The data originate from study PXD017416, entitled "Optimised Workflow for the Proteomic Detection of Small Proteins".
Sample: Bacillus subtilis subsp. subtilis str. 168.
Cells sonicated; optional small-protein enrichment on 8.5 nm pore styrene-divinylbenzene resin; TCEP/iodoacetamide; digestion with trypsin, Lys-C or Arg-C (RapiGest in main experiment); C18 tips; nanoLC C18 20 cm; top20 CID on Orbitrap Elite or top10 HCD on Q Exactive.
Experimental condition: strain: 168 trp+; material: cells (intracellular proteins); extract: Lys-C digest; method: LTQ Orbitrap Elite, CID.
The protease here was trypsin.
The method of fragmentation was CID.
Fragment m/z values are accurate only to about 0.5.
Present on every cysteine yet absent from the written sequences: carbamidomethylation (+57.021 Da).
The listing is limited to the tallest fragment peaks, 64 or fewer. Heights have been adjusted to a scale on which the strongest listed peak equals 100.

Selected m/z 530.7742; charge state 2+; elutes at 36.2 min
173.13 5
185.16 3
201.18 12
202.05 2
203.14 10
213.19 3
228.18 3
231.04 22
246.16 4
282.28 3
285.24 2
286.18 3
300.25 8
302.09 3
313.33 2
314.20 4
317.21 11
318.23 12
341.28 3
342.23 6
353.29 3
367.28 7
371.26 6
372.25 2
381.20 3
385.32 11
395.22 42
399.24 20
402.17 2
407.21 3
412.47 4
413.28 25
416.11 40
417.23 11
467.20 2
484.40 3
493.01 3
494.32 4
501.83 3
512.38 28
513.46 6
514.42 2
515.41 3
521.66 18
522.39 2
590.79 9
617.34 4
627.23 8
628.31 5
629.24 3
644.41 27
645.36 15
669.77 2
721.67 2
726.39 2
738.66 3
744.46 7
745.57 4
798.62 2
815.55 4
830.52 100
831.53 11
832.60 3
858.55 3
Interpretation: TEWDIVAAR
Assignment confidence: near certain, 99%
Mass error: -1.0 ppm
Matched intensity: 62%
Cleavages seen: 5 of 8
Protein's organism: Bacillus subtilis
Residues whose order the peaks leave open: T1-E2, D4-I5, A8-R9
Marked peaks:
203.14,a2
213.19,b2-H2O
228.18,y2-H2O
231.04,b2
246.16,y2
300.25,y3-NH3
317.21,y3
399.24,b3-H2O or y4-NH3
416.11,y4 or y7^2
417.23,b3
512.38,y5-NH3
513.46,y5-NH3 13C
521.66,precursor-H2O^2
617.34,a5
627.23,b5-H2O
644.41,y6
645.36,b5
726.39,b6-H2O
744.46,b6
745.57,b6 13C
815.55,b7
830.52,y7
831.53,y7 13C